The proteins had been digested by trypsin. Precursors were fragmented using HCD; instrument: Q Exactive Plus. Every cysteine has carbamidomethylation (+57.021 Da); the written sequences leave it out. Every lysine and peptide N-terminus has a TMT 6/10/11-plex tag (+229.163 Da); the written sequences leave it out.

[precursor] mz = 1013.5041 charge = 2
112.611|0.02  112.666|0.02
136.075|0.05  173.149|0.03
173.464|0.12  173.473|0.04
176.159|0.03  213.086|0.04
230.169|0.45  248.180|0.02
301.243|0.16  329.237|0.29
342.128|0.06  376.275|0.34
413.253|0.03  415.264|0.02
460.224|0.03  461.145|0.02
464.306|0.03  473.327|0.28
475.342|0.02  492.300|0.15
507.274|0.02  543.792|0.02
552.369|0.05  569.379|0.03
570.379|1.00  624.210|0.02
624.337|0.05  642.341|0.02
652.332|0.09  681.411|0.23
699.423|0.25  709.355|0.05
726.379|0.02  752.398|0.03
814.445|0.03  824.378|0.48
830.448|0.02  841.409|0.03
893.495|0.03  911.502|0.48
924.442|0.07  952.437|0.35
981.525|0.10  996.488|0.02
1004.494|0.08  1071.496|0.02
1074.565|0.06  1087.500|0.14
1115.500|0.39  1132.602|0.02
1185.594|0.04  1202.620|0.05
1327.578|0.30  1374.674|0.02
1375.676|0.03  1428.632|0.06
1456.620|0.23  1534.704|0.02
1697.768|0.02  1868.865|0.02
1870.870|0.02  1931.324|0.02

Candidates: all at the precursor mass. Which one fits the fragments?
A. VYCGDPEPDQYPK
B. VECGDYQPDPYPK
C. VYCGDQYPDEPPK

C

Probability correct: 0.99
Peak assignments: 376.275 is y1 +K, 473.327 is y2 +P, 570.379 is y3 +P, 699.423 is y4 +E, 814.445 is y5 +D, 911.502 is y6 +P, 1074.565 is y7 +Y, 1202.620 is y8 +Q, 1374.674 is y10 +GD, 1534.704 is y11 +C, 1697.768 is y12 +Y, 329.237 is b1 +V, 492.300 is b2 +Y, 652.332 is b3 +C, 709.355 is b4 +G, 824.378 is b5 +D, 952.437 is b6 +Q, 1115.500 is b7 +Y, 1327.578 is b9 +PD, 1456.620 is b10 +E, 552.369 is y3-H2O, 681.411 is y4-H2O, 893.495 is y6-H2O, 1185.594 is y8-NH3, 301.243 is a1, 464.306 is a2, 624.337 is a3, 924.442 is a6, 1087.500 is a7, 1428.632 is a10, 1004.494 is precursor-H2O^2, 213.086 is int(PD), 342.128 is int(PDE), 461.145 is int(CGDQ), 136.075 is immonium Y, 230.169 is whole tag, 1375.676 is y10 13C